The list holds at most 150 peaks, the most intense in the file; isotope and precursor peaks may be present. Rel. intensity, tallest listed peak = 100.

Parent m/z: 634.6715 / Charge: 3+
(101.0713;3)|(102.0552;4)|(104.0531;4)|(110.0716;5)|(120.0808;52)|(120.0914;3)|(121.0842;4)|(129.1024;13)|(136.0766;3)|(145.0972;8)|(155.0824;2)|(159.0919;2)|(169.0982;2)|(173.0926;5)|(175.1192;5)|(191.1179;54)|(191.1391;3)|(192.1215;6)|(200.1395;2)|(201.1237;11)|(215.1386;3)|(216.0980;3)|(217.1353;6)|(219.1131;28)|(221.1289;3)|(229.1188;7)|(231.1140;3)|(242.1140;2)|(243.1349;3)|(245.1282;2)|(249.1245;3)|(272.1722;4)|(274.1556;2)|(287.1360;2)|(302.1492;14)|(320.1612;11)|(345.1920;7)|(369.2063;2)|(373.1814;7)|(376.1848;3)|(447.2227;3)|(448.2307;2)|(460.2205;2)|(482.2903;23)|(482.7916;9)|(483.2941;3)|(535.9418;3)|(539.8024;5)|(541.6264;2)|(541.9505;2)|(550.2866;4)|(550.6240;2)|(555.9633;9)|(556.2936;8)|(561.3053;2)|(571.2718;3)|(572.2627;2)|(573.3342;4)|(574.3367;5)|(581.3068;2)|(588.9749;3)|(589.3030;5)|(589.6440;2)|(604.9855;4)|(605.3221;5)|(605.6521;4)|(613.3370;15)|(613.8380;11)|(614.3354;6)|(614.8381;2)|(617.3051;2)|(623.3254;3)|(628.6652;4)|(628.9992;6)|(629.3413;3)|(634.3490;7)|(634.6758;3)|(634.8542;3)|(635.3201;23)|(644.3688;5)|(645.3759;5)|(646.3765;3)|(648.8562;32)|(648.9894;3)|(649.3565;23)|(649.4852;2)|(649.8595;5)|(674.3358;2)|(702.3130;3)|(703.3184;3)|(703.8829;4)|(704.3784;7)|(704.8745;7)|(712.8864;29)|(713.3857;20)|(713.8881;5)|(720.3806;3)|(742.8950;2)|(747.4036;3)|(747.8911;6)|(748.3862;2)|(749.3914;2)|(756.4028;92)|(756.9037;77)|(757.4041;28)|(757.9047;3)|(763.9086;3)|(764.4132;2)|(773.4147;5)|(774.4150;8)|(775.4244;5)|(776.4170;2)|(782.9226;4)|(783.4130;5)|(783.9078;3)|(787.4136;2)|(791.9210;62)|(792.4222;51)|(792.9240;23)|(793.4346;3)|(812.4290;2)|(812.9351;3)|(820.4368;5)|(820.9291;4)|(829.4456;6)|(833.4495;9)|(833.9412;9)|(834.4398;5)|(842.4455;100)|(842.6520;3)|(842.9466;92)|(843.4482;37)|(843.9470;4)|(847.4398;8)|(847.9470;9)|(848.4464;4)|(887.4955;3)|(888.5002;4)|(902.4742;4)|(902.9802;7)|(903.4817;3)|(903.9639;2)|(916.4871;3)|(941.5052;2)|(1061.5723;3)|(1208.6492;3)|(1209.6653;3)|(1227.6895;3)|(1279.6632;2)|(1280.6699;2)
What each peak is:
immonium Q 101.07
immonium F 120.08
immonium F isotope 121.08
internal-TA-28 145.10
internal-TA-18 155.08
internal-TA 173.09
y1 175.12
a2 191.12
a2 isotope 192.12
internal-SQ 216.10
b2 219.11
internal-FT-28 221.13
internal-FT-18 231.11
internal-FT 249.12
internal-ASQ 287.14
b3-18 302.15
b3 320.16
y6^2+ 369.21
b5-18 460.22
y8^2+ 482.29
y8^2+ isotope 482.79
y8^2+ 2nd isotope 483.29
y9^2+ 539.80
y5 581.31
y10^2+ 613.34
y10^2+ isotope 613.84
y10^2+ 2nd isotope 614.34
y10^2+ 3rd isotope 614.84
parent-18^3+ 628.67
parent-18^3+ isotope 629.00
y11^2+ 648.86
y11^2+ isotope 649.36
y11^2+ 2nd isotope 649.86
y12-18^2+ 703.88
y12-17^2+ 704.38
y12-17^2+ isotope 704.87
y12^2+ 712.89
y12^2+ isotope 713.39
y12^2+ 2nd isotope 713.89
y6-17 720.38
y13-17^2+ 747.89
y13-17^2+ isotope 748.39
y13^2+ 756.40
y13^2+ isotope 756.90
y13^2+ 2nd isotope 757.40
y13^2+ 3rd isotope 757.90
y14-18^2+ 782.92
y14-17^2+ 783.41
y14-17^2+ isotope 783.91
y14^2+ 791.92
y14^2+ isotope 792.42
y14^2+ 2nd isotope 792.92
y15^2+ 842.45
y15^2+ isotope 842.95
y15^2+ 2nd isotope 843.45
y15^2+ 3rd isotope 843.95
y9-17 1061.57
y10-17 1208.65
Possible sequences:
1. AFTASQAFDLLRTAFSR: almost certain, 99%
Formula: C86H132N24O25
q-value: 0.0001
Taxon: Akkermansia muciniphila
Another precursor seems to contribute: DLFALNPELLEASITPR, charge 3, m/z 633.68; its peaks: b2 229.12, y2 272.17, b3 376.18, b4 447.22, y5 573.33, y6 644.37, y7 773.41

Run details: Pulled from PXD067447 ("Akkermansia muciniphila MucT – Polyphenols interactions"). Taxonomy: Akkermansia muciniphila ATCC BAA-835. Sample conditions: strain: MucT (ATCC BAA-835); material: cells; medium: basal medium; treatment: vehicle control; time: 12 h. The peptides come from proteins digested with trypsin. Precursors were fragmented using HCD; instrument: Orbitrap Exploris 480.